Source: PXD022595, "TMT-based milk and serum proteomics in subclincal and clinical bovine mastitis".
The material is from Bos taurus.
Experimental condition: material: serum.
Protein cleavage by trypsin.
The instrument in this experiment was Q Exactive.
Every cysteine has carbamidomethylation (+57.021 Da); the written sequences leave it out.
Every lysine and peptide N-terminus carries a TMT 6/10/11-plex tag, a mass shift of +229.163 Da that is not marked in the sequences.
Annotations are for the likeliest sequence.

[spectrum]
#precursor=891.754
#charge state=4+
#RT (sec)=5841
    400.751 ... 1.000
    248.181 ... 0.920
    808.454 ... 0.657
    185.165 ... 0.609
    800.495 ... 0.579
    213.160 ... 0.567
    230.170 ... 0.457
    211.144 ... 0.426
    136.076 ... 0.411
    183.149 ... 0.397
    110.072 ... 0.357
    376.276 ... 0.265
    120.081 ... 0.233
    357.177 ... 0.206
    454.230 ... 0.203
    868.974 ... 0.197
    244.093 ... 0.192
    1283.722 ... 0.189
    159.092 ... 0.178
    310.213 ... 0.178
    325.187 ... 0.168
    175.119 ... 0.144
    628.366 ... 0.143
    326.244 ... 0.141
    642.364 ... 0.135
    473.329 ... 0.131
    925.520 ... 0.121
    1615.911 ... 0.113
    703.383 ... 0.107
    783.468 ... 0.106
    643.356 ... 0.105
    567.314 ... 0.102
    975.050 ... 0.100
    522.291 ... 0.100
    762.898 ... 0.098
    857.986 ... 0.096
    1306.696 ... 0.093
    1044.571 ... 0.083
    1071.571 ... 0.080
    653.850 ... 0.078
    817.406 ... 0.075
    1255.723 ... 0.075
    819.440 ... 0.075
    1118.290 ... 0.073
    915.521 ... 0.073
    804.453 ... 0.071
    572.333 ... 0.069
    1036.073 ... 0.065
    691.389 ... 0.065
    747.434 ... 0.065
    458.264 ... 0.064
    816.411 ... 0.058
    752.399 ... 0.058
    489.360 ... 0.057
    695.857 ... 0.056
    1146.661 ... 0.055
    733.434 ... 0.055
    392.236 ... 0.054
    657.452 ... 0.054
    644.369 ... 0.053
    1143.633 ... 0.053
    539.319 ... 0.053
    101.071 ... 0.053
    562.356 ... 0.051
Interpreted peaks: 175.119 -> y(1) +R; 800.495 -> y(5); 400.751 -> y(5)(2+); 915.521 -> y(6) +D; 458.264 -> y(6)(2+); 1044.571 -> y(7) +E; 1143.633 -> y(8) +V; 1306.696 -> y(9) +Y; 653.850 -> y(9)(2+); 703.383 -> y(10)(2+) +V; 1615.911 -> y(12) +PL; 808.454 -> y(12)(2+); 857.986 -> y(13)(2+) +V; 572.333 -> y(13)(3+); 1036.073 -> y(16)(2+) +NEL; 1146.661 -> b(8); 1283.722 -> b(9) +H; 642.364 -> b(9)(2+); 747.434 -> b(11)(2+) +PL; 804.453 -> b(12)(2+) +N; 868.974 -> b(13)(2+) +E; 925.520 -> b(14)(2+) +L; 975.050 -> b(15)(2+) +V; 783.468 -> y(5)-NH3; 392.236 -> y(5)-NH3(2+); 1255.723 -> a(9); 183.149 -> PL-CO internal; 185.165 -> VL-CO internal; 211.144 -> PL internal; 213.160 -> VL internal; 244.093 -> NE internal; 310.213 -> LVP internal; 325.187 -> PLN internal; 326.244 -> VLL internal; 357.177 -> LNE internal; 454.230 -> PLNE internal; 567.314 -> PLNEL internal; 110.072 -> immonium H; 120.081 -> immonium F; 136.076 -> immonium Y; 230.170 -> intact tag
Putative peptide: IVLLDESFHPLNELVPLVYVEDPKGNR
Probability correct: 99%
Alternatives: nothing close
Calculated monoisotopic mass: 3562.9805 Da
Share of listed intensity explained: 76%
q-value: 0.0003
Protein match: Alpha-2-macroglobulin (A2M, Q7SIH1)
Residues: 148-174
Order taken from the database: I1-F8, P10-L11, P16-L17, P23-N26